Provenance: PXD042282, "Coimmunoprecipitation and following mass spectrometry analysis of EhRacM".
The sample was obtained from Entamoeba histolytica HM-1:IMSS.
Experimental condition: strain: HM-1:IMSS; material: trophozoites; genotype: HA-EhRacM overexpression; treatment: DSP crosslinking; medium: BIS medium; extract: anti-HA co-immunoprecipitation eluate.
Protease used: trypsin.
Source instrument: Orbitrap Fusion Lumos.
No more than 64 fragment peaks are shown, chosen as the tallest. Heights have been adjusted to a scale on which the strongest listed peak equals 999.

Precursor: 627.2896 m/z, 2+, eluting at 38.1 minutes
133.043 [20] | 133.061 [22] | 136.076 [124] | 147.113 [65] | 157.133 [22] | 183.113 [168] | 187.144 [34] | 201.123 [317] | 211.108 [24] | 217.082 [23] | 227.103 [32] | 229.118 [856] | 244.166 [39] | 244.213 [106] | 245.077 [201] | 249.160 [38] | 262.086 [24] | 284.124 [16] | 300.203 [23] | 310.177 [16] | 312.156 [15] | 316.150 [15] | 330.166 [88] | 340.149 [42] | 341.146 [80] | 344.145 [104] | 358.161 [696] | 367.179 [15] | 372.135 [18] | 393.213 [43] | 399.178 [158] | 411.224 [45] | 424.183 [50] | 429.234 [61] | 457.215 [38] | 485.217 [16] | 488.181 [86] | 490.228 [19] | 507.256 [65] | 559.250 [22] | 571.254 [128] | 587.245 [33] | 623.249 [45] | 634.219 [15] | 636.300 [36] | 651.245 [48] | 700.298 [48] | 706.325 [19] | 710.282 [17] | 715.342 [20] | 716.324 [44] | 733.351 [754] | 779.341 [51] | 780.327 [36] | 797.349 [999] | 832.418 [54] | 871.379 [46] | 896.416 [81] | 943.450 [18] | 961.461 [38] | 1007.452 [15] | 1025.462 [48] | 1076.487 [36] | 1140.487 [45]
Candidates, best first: {"LDEVPENM(+15.99)YK": 0.99}
PTMs: oxidation on M8 | Matched intensity: 84% | Cleavages seen: 9 of 9 | Protein's organism: Entamoeba histolytica | Residues whose order the peaks leave open: none
Assignments: 147.113 (y1), 310.177 (y2), 457.215 (y3), 571.254 (y4), 700.298 (y5), 797.349 (y6), 399.178 (y6^2), 896.416 (y7), 1025.462 (y8), 1140.487 (y9), 229.118 (b2), 358.161 (b3), 393.213 (y3-CH4SO), 507.256 (y4-CH4SO), 636.300 (y5-CH4SO), 733.351 (y6-CH4SO), 779.341 (y6-H2O), 367.179 (y6-CH4SO^2), 832.418 (y7-CH4SO), 961.461 (y8-CH4SO), 1007.452 (y8-H2O), 1076.487 (y9-CH4SO), 211.108 (b2-H2O), 340.149 (b3-H2O), 201.123 (a2), 330.166 (a3), 217.082 (int. DE-CO), 227.103 (int. PE), 245.077 (int. DE), 262.086 (int. NM(+15.99)), 341.146 (int. PEN), 344.145 (int. DEV), 488.181 (int. PENM(+15.99)), 651.245 (int. PENM(+15.99)Y), 136.076 (Y immonium)